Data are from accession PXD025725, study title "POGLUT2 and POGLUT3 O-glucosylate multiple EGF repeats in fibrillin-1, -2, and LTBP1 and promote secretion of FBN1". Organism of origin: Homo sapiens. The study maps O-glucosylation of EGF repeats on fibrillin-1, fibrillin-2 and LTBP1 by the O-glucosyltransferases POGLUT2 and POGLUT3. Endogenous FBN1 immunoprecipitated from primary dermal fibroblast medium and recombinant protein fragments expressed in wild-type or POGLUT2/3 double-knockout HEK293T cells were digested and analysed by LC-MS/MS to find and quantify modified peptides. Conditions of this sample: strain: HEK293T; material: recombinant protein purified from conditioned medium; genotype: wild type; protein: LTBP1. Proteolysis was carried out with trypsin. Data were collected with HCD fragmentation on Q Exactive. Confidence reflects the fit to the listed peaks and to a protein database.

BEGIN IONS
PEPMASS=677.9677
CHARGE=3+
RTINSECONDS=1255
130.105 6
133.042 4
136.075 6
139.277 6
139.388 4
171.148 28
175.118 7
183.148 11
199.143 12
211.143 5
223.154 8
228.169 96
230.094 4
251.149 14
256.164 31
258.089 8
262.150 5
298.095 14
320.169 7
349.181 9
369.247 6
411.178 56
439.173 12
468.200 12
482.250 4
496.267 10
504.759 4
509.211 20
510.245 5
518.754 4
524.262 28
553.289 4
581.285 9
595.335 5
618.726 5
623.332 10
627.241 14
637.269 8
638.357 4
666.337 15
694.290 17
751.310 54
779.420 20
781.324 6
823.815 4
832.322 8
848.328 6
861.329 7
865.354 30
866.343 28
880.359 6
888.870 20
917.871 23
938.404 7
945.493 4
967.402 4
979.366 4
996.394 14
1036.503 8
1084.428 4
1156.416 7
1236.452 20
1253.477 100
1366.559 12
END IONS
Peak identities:
- 175.118: y(1)
- 262.150: y(2)
- 349.181: y(3)
- 509.211: y(4)
- 637.269: y(5)
- 694.290: y(6)
- 751.310: y(7)
- 865.354: y(8)
- 996.394: y(9)
- 1156.416: y(10)
- 1253.477: y(11)
- 627.241: y(11)²⁺
- 1366.559: y(12)
- 832.322: y(14)²⁺
- 888.870: y(15)²⁺
- 938.404: y(16)²⁺
- 256.164: b(2)
- 369.247: b(3)
- 666.337: b(5)
- 779.420: b(6)
- 1036.503: b(8)
- 518.754: b(8)²⁺
- 848.328: y(8)-NH3
- 979.366: y(9)-NH3
- 1236.452: y(11)-NH3
- 618.726: y(11)-NH3²⁺
- 823.815: y(14)-NH3²⁺
- 880.359: y(15)-NH3²⁺
- 228.169: a(2)
- 183.148: internal-LP-CO
- 211.143: internal-LP
- 223.154: internal-HL-CO
- 230.094: internal-PC[Carbamidomethyl]-CO
- 251.149: internal-HL
- 258.089: internal-PC[Carbamidomethyl]
- 298.095: internal-C[Carbamidomethyl]H
- 411.178: internal-IC[Carbamidomethyl]H
- 510.245: internal-VIC[Carbamidomethyl]H
- 524.262: internal-IC[Carbamidomethyl]HL
- 133.042: imm(C(cam))
Peptide call: [Carbamidomethyl]-VVIC[Carbamidomethyl]HLPC[Carbamidomethyl]MNGGQC[Carbamidomethyl]SSR
Confidence in the match: 0.85
Runners-up: another sequence or form - 0.15
Mods: carbamidomethylation on the N-terminus, carbamidomethylation on C4, carbamidomethylation on C8 and carbamidomethylation on C14
Chemical formula: C80H134N28O26S4
Calculated mass: 2030.8907 Da
Error: -4.6 ppm
Intensity explained: 76%
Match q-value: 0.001
From protein: Latent-transforming growth factor beta-binding protein 1 (LTBP1, Q14766)
Taxon: Homo sapiens
Order not fixed by the main ion series: C4-H5